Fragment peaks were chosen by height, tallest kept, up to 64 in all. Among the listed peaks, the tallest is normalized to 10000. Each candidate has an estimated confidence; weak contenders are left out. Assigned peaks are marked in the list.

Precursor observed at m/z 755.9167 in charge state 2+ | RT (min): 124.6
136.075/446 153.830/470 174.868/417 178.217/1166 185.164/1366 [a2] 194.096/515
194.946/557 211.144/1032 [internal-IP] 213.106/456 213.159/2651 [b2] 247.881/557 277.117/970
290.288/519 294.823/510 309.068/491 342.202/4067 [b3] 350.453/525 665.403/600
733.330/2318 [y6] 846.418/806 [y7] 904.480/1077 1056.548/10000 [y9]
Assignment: VLEIPLLPENSMR - 90%
Mods: none
Monoisotopic mass: 1509.8225 Da
Precursor error: -2.4 ppm
Explained intensity: 71%
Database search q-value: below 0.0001
Measured neutral mass: 1509.819 Da

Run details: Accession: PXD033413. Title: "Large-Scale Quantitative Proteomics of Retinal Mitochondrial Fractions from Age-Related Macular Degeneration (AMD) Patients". The biological source of the sample is Homo sapiens. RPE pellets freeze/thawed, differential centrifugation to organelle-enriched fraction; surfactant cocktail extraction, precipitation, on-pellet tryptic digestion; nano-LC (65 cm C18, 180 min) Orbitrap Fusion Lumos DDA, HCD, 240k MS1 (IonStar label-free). Proteolysis was carried out with trypsin. Acquired on Orbitrap Fusion Lumos.